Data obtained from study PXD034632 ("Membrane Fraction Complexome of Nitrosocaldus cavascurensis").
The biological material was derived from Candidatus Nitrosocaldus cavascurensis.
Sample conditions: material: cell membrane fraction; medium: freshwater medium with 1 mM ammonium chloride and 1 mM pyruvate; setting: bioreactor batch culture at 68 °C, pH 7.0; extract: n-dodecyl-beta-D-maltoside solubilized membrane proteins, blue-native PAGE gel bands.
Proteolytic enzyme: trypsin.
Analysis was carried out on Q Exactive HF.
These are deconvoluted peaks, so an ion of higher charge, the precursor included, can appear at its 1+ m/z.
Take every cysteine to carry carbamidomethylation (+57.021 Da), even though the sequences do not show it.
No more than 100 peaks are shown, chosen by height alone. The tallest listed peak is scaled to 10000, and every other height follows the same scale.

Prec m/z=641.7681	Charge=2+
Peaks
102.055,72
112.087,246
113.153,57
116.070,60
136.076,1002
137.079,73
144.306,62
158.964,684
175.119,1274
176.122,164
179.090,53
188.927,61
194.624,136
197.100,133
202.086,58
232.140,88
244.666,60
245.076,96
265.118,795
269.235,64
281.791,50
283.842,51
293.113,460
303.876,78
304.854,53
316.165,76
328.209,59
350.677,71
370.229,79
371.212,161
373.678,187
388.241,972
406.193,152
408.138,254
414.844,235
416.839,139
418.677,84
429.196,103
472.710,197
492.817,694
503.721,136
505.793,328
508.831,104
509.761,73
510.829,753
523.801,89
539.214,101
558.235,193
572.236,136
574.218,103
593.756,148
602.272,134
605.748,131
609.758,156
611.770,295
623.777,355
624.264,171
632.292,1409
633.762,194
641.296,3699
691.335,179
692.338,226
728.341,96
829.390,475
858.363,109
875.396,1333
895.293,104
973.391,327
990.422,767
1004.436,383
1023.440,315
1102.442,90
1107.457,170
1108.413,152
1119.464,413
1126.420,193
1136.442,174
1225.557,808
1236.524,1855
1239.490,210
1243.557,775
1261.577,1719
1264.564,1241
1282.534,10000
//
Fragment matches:
m/z 175.12: y1
m/z 388.24: y3
m/z 316.17: y6++
m/z 373.68: y7++
m/z 875.40: y8
m/z 990.42: y9
m/z 1119.46: y10
m/z 293.11: b2
m/z 408.14: b3
m/z 895.29: b8
m/z 1108.41: b10
m/z 370.23: y3-H2O
m/z 371.21: y3-NH3
m/z 728.34: y7-H2O
m/z 858.36: y8-NH3
m/z 429.20: y8-H2O++
m/z 973.39: y9-NH3
m/z 1102.44: y10-NH3
m/z 265.12: a2
m/z 1282.53: precursor
m/z 102.06: E immonium
m/z 112.09: R-NH3 immonium
m/z 136.08: Y immonium
m/z 137.08: Y immonium iso1
m/z 176.12: y1 iso1
Hits: {"YEDES(fo)GADGRR": "strong, 85%"}
Modifications: formylation on S5; From protein: Putative Surface associated S-layer protein (NCAV_0187, A0A2K5AP30); Location: 979-989; Taxon: Candidatus Nitrosocaldus; Measured neutral mass: 1281.522 Da; Order not shown by the fragments: G6-D8, G9-R10